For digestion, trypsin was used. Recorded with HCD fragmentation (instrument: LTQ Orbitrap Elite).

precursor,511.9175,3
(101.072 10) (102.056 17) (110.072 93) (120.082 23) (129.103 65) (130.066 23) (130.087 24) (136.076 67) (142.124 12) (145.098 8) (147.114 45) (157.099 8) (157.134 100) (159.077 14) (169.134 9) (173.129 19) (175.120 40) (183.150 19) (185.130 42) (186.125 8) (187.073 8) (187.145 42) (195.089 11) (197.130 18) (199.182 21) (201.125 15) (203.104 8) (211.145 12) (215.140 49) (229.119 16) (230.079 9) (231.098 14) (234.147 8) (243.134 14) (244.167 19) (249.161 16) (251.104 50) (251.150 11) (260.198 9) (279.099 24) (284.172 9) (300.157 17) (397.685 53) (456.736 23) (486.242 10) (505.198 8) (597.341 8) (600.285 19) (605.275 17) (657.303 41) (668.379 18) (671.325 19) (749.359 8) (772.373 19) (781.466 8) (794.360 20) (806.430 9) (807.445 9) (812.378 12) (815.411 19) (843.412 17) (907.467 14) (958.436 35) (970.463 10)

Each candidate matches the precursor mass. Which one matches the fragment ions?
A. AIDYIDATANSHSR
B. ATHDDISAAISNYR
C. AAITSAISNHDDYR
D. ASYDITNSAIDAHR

A, which is AIDYIDATANSHSR.

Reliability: 0.99
Fragment ions: 110.07 is immonium H | 136.08 is immonium Y | 157.13 is a2 | 175.12 is y1 | 185.13 is b2 | 300.16 is b3 | 486.24 is y4 | 600.29 is y5 | 671.33 is y6 | 772.37 is y7 | 843.41 is y8 | 958.44 is y9